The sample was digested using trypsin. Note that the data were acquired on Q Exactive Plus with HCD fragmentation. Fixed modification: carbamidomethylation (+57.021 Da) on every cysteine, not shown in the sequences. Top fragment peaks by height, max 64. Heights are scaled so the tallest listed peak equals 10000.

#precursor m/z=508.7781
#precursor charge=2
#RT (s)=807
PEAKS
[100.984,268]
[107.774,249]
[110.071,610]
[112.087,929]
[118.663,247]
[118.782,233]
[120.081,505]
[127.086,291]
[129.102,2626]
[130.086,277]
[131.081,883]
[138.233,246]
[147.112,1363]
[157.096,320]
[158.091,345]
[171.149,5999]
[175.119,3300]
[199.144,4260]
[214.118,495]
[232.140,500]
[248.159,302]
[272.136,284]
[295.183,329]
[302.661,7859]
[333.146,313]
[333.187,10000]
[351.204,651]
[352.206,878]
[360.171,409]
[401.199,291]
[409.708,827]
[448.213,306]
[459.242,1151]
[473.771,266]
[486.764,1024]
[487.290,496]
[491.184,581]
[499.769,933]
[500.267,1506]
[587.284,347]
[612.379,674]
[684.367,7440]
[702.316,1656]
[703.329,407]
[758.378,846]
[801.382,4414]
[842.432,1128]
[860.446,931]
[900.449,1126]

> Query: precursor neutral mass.
1015.542 Da [(m/z − 1.00728) × 2].

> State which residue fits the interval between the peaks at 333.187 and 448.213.
The step is 115.026; aspartate (D) has residue mass 115.027 and matches it.

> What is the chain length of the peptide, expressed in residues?
A total of 9 residues.

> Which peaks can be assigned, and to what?
| m/z | ion |
|---|---|
| 175.119 | y1 |
| 232.140 | y2 |
| 333.187 | y3 |
| 448.213 | y4 |
| 302.661 | y5^2 |
| 360.171 | y6^2 |
| 409.708 | y7^2 |
| 459.242 | y8^2 |
| 199.144 | b2 |
| 684.367 | b6 |
| 842.432 | b8 |
| 158.091 | y1-NH3 |
| 587.284 | y5-NH3 |
| 702.316 | y6-NH3 |
| 801.382 | y7-NH3 |
| 401.199 | y7-NH3^2 |
| 900.449 | y8-NH3 |
| 171.149 | a2 |
| 499.769 | precursor-H2O^2 |
| 500.267 | precursor-NH3^2 |
| 272.136 | internal DR |
| 112.087 | immonium R-NH3 |

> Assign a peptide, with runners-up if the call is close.
VVVDRDTGR (confidence 99%)

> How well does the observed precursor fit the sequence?
The calculated m/z comes out at 508.7778, for an error of +0.6 ppm.

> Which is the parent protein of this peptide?
Uncharacterized protein (AXG93_1175s1590, A0A176VMH6), residues 82 to 90; the same sequence is also encoded elsewhere (other genes: 1).